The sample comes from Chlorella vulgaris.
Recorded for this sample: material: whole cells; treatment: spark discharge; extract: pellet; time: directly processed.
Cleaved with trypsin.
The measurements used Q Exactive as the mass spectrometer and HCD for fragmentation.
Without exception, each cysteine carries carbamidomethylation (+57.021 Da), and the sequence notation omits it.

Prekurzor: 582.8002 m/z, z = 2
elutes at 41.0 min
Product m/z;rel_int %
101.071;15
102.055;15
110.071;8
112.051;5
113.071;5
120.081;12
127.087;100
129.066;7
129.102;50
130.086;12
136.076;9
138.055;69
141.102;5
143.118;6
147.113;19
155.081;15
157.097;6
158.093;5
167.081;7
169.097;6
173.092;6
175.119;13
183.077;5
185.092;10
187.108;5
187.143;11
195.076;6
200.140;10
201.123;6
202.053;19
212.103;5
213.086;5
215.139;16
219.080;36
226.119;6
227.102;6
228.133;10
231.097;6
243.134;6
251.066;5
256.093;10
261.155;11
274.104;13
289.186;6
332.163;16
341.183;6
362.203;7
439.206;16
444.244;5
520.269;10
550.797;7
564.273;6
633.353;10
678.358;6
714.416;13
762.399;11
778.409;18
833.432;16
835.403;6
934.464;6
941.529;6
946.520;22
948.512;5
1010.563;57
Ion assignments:
| m/z | ion |
|---|---|
| 147.11 | y1 |
| 289.19 | y3 |
| 564.27 | y5 |
| 778.41 | y7 |
| 274.10 | b3 |
| 129.10 | y1-18 |
| 130.09 | y1-17 |
| 200.14 | y2-18 |
| 201.12 | y2-17 |
| 714.42 | y7-64 |
| 256.09 | b3-18 |
| 550.80 | parent-64^2 |
| 101.07 | imm(Q) |
Candidate: GDTITLM(ox)QAAK, 90%
Monoisotopic mass: 1163.5856 Da | Mass error: +0.2 ppm | Matched intensity: 21% | Backbone bonds with an ion: 5 of 10 | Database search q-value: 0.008 | Source protein: Small nuclear ribonucleoprotein E (D9Q98_004345, A0A9D4YXU4) | Position in protein: 76-86 | Protein's organism: Chlorella vulgaris